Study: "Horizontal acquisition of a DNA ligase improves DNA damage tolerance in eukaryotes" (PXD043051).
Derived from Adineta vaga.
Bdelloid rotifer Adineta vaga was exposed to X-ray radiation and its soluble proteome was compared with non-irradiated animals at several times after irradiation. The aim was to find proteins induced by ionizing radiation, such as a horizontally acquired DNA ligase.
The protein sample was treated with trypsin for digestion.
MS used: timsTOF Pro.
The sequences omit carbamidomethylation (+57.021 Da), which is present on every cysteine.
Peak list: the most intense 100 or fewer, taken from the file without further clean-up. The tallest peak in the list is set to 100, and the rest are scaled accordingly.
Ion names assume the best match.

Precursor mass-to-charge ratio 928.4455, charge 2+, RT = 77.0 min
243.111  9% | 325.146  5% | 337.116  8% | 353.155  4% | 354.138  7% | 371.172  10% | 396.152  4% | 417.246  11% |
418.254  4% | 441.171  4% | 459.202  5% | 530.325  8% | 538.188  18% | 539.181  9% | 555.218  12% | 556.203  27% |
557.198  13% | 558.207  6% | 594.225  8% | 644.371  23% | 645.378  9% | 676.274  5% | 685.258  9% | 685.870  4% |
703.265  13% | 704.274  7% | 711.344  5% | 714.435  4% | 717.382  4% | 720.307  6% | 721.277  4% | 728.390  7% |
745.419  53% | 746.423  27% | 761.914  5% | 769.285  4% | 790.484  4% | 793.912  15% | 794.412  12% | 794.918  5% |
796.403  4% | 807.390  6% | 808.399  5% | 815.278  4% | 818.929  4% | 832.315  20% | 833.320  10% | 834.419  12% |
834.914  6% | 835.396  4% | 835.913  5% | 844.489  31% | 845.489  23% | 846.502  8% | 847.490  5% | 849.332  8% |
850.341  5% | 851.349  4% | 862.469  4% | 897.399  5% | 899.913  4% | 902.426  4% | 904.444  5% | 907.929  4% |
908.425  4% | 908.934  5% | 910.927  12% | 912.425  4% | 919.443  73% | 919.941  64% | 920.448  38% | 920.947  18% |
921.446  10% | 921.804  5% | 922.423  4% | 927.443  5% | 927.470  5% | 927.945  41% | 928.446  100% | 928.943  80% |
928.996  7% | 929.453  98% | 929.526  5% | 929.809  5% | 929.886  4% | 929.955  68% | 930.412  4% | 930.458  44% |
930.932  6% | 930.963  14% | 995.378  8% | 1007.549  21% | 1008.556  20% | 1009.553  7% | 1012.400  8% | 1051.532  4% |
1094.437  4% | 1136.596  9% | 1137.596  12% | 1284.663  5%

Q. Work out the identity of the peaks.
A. 243.111 b2, 353.155 b3-H2O, 354.138 b3-NH3, 371.172 b3, 417.246 y3, 441.171 b4-NH3, 530.325 y4, 555.218 b5-H2O, 556.203 b5-NH3, 644.371 y5, 645.378 y5 M+1, 703.265 b6-NH3, 704.274 b6-NH3 M+1, 720.307 b6, 728.390 y6-NH3, 745.419 y6, 746.423 y6 M+1, 807.390 y13 2+, 832.315 b7-NH3, 833.320 b7-NH3 M+1, 844.489 y7, 845.489 y7 M+1, 849.332 b7, 850.341 b7 M+1, 851.349 b7 M+2, 919.443 prec-H2O 2+, 919.941 prec-H2O 2+ M+1, 920.448 prec-H2O 2+ M+2, 920.947 prec-H2O 2+ M+3, 928.446 prec 2+, 928.943 prec 2+ M+1, 929.453 prec 2+ M+2, 995.378 b8-NH3, 1007.549 y8, 1008.556 y8 M+1, 1009.553 y8 M+2, 1012.400 b8, 1094.437 b9-NH3, 1136.596 y9, 1137.596 y9 M+1

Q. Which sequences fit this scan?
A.
1. QNQSDFEYVTNLLER (99%)

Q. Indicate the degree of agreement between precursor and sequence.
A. Error +0.9 ppm vs. calculated m/z 928.4447.